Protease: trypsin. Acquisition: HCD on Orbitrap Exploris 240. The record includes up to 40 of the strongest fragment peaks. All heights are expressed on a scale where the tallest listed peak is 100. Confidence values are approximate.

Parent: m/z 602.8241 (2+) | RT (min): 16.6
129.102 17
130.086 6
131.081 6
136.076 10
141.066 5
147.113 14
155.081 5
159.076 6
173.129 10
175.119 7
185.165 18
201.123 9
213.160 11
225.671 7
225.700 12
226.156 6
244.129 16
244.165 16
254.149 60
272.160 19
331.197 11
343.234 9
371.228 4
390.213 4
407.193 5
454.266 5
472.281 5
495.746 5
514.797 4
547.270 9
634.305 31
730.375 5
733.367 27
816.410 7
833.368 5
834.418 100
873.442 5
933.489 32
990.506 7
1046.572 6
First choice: GTLVTVSSESPK
Confidence: high
Error: -0.9 ppm
Matched intensity: 81%
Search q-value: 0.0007
Neutral mass: 1203.634 Da
Specificity: one end was not made by the enzyme
Stretches of unproven order: G1-T2, S8-E9
Explained peaks:
m/z 147.113: y1
m/z 244.165: y2
m/z 331.197: y3
m/z 547.270: y5
m/z 634.305: y6
m/z 733.367: y7
m/z 834.418: y8
m/z 933.489: y9
m/z 1046.572: y10
m/z 159.076: b2
m/z 272.160: b3
m/z 371.228: b4
m/z 129.102: y1-H2O
m/z 130.086: y1-NH3
m/z 226.156: y2-H2O
m/z 816.410: y8-H2O
m/z 141.066: b2-H2O
m/z 254.149: b3-H2O
m/z 454.266: b5-H2O
m/z 131.081: a2
m/z 343.234: a4
m/z 173.129: VT-CO internal
m/z 185.165: LV-CO internal
m/z 201.123: VT internal
m/z 213.160: LV internal